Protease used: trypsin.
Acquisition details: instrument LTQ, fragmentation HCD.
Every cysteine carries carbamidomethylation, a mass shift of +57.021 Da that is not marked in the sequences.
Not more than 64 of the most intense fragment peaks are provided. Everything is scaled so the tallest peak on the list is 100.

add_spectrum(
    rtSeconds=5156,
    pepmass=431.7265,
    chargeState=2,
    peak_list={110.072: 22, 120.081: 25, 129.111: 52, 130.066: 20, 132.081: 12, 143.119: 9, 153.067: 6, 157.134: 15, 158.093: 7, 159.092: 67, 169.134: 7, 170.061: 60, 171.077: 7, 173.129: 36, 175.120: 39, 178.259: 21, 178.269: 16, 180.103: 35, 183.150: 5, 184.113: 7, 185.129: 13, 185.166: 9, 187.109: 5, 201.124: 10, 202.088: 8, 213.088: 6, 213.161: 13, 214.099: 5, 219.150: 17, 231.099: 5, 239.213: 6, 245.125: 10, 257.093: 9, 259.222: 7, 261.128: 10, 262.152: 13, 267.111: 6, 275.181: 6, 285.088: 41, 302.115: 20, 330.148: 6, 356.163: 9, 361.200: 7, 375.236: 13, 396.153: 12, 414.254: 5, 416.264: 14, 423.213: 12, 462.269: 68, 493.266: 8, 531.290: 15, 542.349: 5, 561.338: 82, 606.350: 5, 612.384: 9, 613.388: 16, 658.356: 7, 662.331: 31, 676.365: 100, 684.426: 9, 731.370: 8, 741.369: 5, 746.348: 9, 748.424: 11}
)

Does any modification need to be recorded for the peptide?
No reportable modification.

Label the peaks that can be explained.
158.09 is y1-NH3; 159.09 is immonium W; 175.12 is y1; 245.13 is y2-NH3; 262.15 is y2; 302.12 is b2; 375.24 is y3; 423.21 is parent-NH3++; 462.27 is y4; 561.34 is y5; 658.36 is y6-H2O; 676.37 is y6

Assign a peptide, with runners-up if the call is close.
WDVSISR, secure, 99%